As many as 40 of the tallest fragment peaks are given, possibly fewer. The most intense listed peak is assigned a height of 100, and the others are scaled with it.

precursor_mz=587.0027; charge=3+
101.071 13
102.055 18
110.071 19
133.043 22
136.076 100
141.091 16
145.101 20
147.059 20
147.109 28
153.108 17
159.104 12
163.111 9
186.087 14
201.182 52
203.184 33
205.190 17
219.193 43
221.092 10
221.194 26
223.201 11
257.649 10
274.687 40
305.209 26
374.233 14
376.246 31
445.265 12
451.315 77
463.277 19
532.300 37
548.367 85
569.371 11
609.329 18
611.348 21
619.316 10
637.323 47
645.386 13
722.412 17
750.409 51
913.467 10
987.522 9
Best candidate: (itraq8)-ASC(pam)LYGQLPK(itraq8)
ID confidence: strong
Modifications: an iTRAQ 8-plex tag on the N-terminus, propionamide on C3 and an iTRAQ 8-plex tag on K10
Elemental formula: C65[13C]14H131N19[15N]2O21S
Intensity explained: 55%
Bond coverage: 7 of 9
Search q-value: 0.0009
Labelled peaks: 136.076 -> immonium Y, 548.367 -> y2, 451.315 -> y1, 750.409 -> b4, 637.323 -> b3, 274.687 -> y2++, 376.246 -> b1, 305.209 -> intact tag, 463.277 -> b2, 609.329 -> a3, 722.412 -> a4, 186.087 -> int GQ, 101.071 -> immonium Q, 445.265 -> b2-H2O, 221.092 -> int YG, 913.467 -> b5, 619.316 -> b3-H2O

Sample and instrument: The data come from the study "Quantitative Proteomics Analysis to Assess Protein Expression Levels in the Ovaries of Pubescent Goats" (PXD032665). Taxonomy: Capra hircus. Protease used: trypsin. These spectra were measured on Q Exactive HF.